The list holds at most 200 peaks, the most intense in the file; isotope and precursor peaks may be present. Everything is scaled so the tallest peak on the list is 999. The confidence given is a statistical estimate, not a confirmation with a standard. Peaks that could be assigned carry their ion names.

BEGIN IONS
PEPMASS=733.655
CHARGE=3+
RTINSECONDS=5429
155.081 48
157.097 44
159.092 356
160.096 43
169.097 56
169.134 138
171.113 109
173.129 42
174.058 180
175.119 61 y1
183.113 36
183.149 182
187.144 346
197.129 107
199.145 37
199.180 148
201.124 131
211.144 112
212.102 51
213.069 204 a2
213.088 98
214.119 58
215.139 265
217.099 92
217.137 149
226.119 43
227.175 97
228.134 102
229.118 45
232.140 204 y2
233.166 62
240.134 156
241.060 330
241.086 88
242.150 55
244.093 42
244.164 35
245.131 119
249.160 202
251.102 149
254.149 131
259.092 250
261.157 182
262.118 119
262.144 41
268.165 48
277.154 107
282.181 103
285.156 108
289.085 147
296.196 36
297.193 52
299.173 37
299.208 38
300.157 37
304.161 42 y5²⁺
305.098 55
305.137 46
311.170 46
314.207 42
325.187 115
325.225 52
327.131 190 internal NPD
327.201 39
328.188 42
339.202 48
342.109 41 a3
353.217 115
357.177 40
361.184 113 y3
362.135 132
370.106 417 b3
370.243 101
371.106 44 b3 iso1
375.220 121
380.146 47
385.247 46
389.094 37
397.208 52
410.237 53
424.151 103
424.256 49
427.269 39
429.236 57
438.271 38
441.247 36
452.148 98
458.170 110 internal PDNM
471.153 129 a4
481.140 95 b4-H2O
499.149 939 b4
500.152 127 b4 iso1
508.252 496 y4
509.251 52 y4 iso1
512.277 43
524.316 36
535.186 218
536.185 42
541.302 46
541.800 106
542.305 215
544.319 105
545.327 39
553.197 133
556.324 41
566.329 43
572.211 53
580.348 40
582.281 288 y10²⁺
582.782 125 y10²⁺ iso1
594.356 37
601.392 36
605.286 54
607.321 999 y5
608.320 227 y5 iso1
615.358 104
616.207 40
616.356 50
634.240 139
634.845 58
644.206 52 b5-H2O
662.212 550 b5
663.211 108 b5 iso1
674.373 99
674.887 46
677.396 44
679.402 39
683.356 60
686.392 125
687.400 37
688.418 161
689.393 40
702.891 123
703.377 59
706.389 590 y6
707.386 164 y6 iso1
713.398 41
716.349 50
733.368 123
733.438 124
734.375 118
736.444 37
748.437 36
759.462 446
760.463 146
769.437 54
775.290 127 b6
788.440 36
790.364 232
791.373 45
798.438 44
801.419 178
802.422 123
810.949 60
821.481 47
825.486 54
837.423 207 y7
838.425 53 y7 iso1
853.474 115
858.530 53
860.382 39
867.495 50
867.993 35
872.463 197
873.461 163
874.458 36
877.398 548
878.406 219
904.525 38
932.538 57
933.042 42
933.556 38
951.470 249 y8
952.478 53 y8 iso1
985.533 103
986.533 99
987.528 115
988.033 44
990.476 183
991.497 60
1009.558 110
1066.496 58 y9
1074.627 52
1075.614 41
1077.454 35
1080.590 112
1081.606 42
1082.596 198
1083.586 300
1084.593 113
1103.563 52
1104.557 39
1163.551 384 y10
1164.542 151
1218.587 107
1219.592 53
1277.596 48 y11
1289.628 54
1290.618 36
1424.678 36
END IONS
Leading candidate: C[+39.9949]PEEYIFNPDNMVVFEGR, moderate
Measured neutral mass: 2197.943 Da

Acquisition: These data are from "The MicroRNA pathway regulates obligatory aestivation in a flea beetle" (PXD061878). Sample from Psylliodes chrysocephalus. Experimental condition: material: whole body, adult females (pool of 4). Peptides were generated by digestion with trypsin. Mass spectrometer Q Exactive, fragmentation HCD.